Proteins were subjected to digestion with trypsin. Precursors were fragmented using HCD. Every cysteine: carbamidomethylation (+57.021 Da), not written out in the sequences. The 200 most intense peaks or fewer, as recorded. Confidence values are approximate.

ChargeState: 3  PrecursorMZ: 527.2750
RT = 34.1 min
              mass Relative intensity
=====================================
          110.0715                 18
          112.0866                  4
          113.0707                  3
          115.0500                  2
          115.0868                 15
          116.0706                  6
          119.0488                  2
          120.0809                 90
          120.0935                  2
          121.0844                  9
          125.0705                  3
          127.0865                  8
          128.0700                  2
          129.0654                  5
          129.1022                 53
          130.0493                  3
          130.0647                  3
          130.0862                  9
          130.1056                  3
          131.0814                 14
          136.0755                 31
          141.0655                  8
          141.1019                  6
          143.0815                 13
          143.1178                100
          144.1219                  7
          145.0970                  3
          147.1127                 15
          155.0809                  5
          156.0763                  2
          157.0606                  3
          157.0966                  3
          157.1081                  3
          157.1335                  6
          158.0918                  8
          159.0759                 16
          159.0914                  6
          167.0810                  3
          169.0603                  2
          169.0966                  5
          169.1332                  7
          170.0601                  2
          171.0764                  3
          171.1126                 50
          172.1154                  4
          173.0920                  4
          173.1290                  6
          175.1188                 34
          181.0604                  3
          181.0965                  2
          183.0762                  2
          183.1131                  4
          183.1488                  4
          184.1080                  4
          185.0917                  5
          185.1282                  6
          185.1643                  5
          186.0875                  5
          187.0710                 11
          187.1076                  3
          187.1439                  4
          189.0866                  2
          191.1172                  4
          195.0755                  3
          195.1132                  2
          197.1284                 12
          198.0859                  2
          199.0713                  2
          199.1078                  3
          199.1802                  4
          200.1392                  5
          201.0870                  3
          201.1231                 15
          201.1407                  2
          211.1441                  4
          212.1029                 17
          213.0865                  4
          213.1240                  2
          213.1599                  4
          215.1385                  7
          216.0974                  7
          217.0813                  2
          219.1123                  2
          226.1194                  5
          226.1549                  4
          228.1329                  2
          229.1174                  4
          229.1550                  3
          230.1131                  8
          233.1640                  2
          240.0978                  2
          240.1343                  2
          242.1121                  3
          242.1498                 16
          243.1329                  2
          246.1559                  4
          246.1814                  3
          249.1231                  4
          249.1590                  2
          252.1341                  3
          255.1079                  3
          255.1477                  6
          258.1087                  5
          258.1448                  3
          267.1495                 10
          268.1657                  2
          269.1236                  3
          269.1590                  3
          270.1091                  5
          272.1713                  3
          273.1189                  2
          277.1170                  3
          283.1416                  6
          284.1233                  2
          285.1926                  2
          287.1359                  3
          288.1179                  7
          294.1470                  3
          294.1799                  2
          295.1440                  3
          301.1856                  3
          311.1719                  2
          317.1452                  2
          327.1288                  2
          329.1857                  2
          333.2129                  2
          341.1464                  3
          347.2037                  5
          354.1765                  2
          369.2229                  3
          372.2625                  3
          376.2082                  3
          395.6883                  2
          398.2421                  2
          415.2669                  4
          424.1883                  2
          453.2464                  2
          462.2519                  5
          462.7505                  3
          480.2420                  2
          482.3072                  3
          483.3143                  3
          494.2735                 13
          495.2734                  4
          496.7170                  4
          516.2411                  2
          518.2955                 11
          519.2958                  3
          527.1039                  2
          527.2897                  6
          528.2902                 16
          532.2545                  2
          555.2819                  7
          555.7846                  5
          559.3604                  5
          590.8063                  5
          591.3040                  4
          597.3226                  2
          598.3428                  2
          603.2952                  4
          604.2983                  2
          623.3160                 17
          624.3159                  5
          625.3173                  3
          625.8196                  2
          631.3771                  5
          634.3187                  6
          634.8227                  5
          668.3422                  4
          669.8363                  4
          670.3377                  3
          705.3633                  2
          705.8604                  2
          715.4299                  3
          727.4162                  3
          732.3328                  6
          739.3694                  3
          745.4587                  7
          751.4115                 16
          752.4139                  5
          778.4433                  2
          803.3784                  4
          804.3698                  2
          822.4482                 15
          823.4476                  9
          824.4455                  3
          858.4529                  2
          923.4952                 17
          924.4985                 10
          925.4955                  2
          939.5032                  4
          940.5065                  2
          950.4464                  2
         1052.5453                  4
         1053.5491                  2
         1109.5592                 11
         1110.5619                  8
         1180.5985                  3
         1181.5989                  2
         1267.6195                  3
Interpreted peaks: 175.1188 is y1, 246.1559 is y2, 347.2037 is y3, 494.2735 is y4, 623.3160 is y5, 751.4115 is y6, 376.2082 is y6²⁺, 822.4482 is y7, 923.4952 is y8, 462.2519 is y8²⁺, 1052.5453 is y9, 1109.5592 is y10, 555.2819 is y10²⁺, 1180.5985 is y11, 590.8063 is y11²⁺, 1267.6195 is y12, 634.3187 is y12²⁺, 669.8363 is y13²⁺, 171.1126 is b2, 242.1498 is b3, 157.1081 is y1-H2O, 158.0918 is y1-NH3, 453.2464 is b6-H2O, 143.1178 is a2, 115.0868 is AA-CO internal, 129.0654 is AG internal, 131.0814 is AS-CO internal, 141.0655 is AS-H2O internal, 143.0815 is AA internal, 145.0970 is TA-CO internal, 155.0809 is TA-H2O internal, 157.1335 is LA-CO internal, 159.0759 is AS internal, 169.0603 is GE-H2O internal, 173.0920 is TA internal, 185.1282 is LA internal, 187.0710 is GE internal, 198.0859 is SAG-H2O internal, 200.1392 is AK internal, 212.1029 is AAS-H2O internal, 216.0974 is SAG internal, 230.1131 is AAS internal, 240.0978 is AGE-H2O internal, 240.1343 is KE-H2O internal, 249.1231 is FT internal, 258.1087 is AGE internal, 258.1448 is KE internal, 270.1091 is GET-H2O internal, 277.1170 is EF internal, 287.1359 is ASAG internal, 288.1179 is GET internal, 301.1856 is TAK internal, 112.0866 is immonium R-NH3, 120.0809 is immonium F, 121.0844 is immonium F 13C, 144.1219 is a2 13C, 172.1154 is b2 13C, 462.7505 is y8²⁺ 13C, 495.2734 is y4 13C, 555.7846 is y10²⁺ 13C, 591.3040 is y11²⁺ 13C, 624.3159 is y5 13C, 625.3173 is y5 13C2, 634.8227 is y12²⁺ 13C, 670.3377 is y13²⁺ 13C, 752.4139 is y6 13C, 823.4476 is y7 13C, 824.4455 is y7 13C2, 924.4985 is y8 13C, 925.4955 is y8 13C2, 1053.5491 is y9 13C, 1110.5619 is y10 13C, 1181.5989 is y11 13C
Sequence: GLAASAGETAKEFTAR
Probability: 0.99
Could also be: nothing close
Further peaks fit a co-eluting peptide: M(ox)REVAEAFLGQSVK/3 at m/z 527.61, with 147.1127 is y1, 246.1814 is y2, 333.2129 is y3, 518.2955 is y5, 532.2545 is b4, 603.2952 is b5, 631.3771 is y6, 732.3328 is b6, 778.4433 is y7, 950.4464 is b8